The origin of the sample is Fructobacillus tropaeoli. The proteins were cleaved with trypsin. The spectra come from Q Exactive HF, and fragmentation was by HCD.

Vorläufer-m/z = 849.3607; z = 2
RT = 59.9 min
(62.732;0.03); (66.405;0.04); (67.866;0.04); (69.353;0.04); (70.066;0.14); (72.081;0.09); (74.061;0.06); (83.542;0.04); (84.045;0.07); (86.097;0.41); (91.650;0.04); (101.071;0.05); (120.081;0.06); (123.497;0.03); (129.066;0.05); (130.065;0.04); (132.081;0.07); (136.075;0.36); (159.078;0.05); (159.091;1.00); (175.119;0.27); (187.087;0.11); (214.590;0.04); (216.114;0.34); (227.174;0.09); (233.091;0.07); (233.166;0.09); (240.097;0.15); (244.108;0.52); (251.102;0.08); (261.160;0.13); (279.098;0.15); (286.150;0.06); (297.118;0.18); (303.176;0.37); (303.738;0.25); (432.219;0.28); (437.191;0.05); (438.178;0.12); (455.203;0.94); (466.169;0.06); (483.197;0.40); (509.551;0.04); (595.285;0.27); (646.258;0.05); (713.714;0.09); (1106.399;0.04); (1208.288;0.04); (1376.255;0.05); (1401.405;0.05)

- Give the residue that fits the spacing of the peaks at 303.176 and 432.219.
  The gap is 129.043, which matches glutamate (E), residue mass 129.043.

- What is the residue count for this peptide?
  13 residues long.

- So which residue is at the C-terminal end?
  Residue: arginine (R).

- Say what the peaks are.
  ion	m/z
y1+ +R	175.119
y2+ +Q	303.176
y3+ +E	432.219
y4+ +Y	595.285
b2+ +(-17.03)-QQ	240.097
b3+ +G	297.118
b4+ +W	483.197
b5+ +Y	646.258
y2-NH3+	286.150
b4-NH3+	466.169
a1+	84.045
a4+	455.203
internal GW-CO	216.114
internal GW	244.108
internal YD-CO	251.102
internal YD	279.098
immonium L/I	86.097
immonium Q	101.071
immonium Y	136.075
immonium W	159.091

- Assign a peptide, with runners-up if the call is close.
  (-17.03)-QQGWYDDNLYEQR - near certain, 99%

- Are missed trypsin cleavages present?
  None were missed.

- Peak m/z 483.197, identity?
  The signal at m/z 483.197 corresponds to b4+, namely the first 4 residues (QQGW), charge 1+.